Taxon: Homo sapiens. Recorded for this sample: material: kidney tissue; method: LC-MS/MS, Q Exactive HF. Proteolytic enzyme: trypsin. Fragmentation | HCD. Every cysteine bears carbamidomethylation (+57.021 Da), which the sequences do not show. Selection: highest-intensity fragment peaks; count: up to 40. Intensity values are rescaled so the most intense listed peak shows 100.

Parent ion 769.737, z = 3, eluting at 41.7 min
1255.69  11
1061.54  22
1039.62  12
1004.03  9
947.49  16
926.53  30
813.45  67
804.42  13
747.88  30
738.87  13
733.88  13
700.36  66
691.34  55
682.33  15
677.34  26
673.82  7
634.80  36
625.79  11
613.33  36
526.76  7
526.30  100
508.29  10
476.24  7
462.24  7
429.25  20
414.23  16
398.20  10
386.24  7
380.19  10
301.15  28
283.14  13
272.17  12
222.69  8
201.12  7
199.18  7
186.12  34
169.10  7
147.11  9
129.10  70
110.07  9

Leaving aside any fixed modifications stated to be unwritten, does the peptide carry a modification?
Modifications to report: none.

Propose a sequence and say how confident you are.
1. GKDLGTQNHTSELILSSPPGQK (99%)

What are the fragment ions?
* 110.07 = imm H
* 129.10 = y1-H2O
* 147.11 = y1
* 169.10 = b2-NH3
* 186.12 = b2
* 201.12 = internal LS
* 283.14 = b3-H2O
* 301.15 = b3
* 380.19 = internal PPGQ
* 386.24 = a4
* 414.23 = b4
* 429.25 = y4
* 476.24 = b9^2+
* 526.30 = y5
* 526.76 = b10^2+
* 613.33 = y6
* 625.79 = b12-H2O^2+
* 634.80 = b12^2+
* 682.33 = b13-H2O^2+
* 691.34 = b13^2+
* 700.36 = b7
* 738.87 = b14-H2O^2+
* 747.88 = b14^2+
* 804.42 = b15^2+
* 813.45 = y8
* 926.53 = y9
* 947.49 = y18^2+
* 1004.03 = y19^2+
* 1039.62 = y10
* 1061.54 = y20^2+
* 1255.69 = y12